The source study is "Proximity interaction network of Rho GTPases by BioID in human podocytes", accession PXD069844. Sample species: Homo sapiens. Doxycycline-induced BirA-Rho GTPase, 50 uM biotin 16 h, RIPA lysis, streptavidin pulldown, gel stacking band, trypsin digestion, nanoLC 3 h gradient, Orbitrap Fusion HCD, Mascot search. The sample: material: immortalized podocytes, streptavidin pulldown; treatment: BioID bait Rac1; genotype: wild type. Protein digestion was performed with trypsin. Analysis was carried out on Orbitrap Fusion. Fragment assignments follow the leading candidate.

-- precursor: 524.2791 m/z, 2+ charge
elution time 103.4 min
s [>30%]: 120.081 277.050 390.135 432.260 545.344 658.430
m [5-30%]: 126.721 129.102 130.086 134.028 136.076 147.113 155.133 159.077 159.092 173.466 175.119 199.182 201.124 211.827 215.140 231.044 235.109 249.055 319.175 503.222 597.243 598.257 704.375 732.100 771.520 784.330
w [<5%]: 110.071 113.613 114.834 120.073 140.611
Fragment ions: y1+ +R at 175.119, y3+ +SG at 319.175, y4+ +I at 432.260, y5+ +I at 545.344, y6+ +I at 658.430, y7+ +I at 771.520, b2+ +C(cm)D at 277.050, b3+ +I at 390.135, b4+ +I at 503.222, a1+ at 134.028, a2+ at 249.055, IS internal at 201.124
Sequence: C(cm)DIIIISGR (prob. 99%)
Molecular formula: C44H78N12O15S
Explained intensity: 60%
Backbone bonds with an ion: 6 of 8
Species: Homo sapiens
Neutral mass: 1046.544 Da
Stretches of unproven order: C1-D2, S7-G8